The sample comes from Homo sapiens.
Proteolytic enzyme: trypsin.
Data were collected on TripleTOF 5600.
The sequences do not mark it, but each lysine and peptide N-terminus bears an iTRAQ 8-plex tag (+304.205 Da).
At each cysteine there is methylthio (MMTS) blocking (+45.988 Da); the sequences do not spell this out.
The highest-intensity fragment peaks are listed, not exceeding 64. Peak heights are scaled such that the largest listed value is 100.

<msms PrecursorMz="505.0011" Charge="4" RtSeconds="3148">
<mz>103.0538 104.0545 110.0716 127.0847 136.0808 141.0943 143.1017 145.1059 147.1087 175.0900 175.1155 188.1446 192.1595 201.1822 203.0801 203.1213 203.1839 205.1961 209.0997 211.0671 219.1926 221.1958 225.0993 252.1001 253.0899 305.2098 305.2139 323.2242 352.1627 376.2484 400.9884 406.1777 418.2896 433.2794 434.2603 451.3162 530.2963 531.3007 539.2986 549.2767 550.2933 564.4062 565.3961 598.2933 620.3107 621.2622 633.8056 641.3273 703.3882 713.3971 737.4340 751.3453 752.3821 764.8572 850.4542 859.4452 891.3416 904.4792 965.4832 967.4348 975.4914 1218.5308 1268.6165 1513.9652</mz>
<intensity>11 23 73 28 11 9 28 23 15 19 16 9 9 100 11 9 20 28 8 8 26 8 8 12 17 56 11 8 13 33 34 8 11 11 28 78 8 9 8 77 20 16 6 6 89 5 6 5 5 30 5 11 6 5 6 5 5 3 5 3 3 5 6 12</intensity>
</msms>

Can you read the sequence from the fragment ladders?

The precursor at m/z 505.0011, charge 4+, has a neutral mass of 2015.975 Da.

Starting from water plus a proton (19.018), the y series reads from the C-terminus:
y1 451.3162: +432.2984 = K(+304.21)
y2 564.4062: +113.0900 = L/I
y3 713.3971: +148.9909 = C(+45.99)
y4 850.4542: +137.0571 = H
y5 965.4832: +115.0290 = D
MH+ exceeds the last y ion by 1051.50, corresponding to a gap (residues unknown)

b ladder from the N-terminus, baseline proton = 1.007:
b1 434.2603: +433.2530 = E with the terminal +304.21
b2 549.2767: +115.0164 = D
b3 620.3107: +71.0340 = A
b4 751.3453: +131.0346 = M

The complement of y 965.4832 lies 301.16 from b 751.3453: a gap (residues unknown)

Result: EDAM[301.16 Da]DHCLK, incomplete where a mass is shown. Leu and Ile weigh the same, so both are written L.

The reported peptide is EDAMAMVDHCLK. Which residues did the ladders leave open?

AMV accounts for the 301.16 gap (calc. 301.146).
The whole peptide comes to 2015.976 Da, against 2015.975 measured.

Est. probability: 99%
Peaks accounted for:
104.0545	imm. M
110.0716	imm. H
305.2098	intact tag
352.1627	VDH internal
434.2603	b1
451.3162	y1
549.2767	b2
564.4062	y2
598.2933	y7(2+)
620.3107	b3
713.3971	y3
751.3453	b4
850.4542	y4
965.4832	y5